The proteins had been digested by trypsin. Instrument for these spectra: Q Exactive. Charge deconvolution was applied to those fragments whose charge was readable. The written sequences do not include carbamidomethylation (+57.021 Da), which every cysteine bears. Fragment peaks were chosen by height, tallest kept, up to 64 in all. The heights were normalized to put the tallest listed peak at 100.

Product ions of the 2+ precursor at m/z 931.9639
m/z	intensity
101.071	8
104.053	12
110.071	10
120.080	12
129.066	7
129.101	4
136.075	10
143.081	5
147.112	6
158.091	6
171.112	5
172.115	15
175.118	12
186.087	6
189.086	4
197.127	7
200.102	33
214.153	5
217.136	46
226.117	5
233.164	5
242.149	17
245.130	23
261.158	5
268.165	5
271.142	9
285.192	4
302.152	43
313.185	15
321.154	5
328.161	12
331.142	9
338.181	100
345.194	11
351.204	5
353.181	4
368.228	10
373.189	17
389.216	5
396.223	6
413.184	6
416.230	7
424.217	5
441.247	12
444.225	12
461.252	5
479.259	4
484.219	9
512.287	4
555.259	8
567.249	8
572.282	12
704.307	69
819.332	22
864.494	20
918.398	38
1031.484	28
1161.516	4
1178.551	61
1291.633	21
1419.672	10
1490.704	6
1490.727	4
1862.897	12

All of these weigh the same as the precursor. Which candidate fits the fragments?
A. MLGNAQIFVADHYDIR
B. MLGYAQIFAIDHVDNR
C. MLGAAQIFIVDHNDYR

Selected: C, MLGAAQIFIVDHNDYR.

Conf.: 0.99
Labelled peaks:
mz,ion
175.12,y(1)
338.18,y(2)
567.25,y(4)
704.31,y(5)
819.33,y(6)
918.40,y(7)
1031.48,y(8)
1178.55,y(9)
1291.63,y(10)
1490.73,y(12)
245.13,b(2)
302.15,b(3)
373.19,b(4)
444.23,b(5)
572.28,b(6)
158.09,y(1)-NH3
321.15,y(2)-NH3
1161.52,y(9)-NH3
555.26,b(6)-NH3
217.14,a(2)
345.19,a(4)
416.23,a(5)
129.07,internal GA
143.08,internal AA
171.11,internal LG
200.10,internal AQ
214.15,internal QI-CO
233.16,internal IF-CO
242.15,internal QI
261.16,internal IF
313.19,internal AQI
328.16,internal GAAQ
389.22,internal QIF
101.07,Imm-Q
104.05,Imm-M
110.07,Imm-H
120.08,Imm-F
136.08,Imm-Y